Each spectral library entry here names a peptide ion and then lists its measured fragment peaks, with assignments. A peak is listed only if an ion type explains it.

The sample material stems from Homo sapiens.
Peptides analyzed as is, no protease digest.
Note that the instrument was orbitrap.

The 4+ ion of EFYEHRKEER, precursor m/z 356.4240
120.081=721 "Imm-F";
136.076=853 "Imm-Y";
158.093=19 "y1-17";
175.119=151 "y1";
249.099=26 "int(EH-18)";
267.110=16 "int(EH)";
304.162=140 "y2";
350.691=19 "y5-17^2";
415.195=18 "y3-18";
433.204=31 "y3";
551.306=32 "int(EHRK)";
561.301=86 "y4";
565.274=31 "y8-17^2";
700.374=27 "y5-17";
717.402=133 "y5";
837.434=154 "y6-17";
854.461=1000 "y6";
965.491=515 "y7-18";
966.483=33 "y7-17";
983.504=691 "y7";
1146.568=596 "y8"
Estimated probability: 99%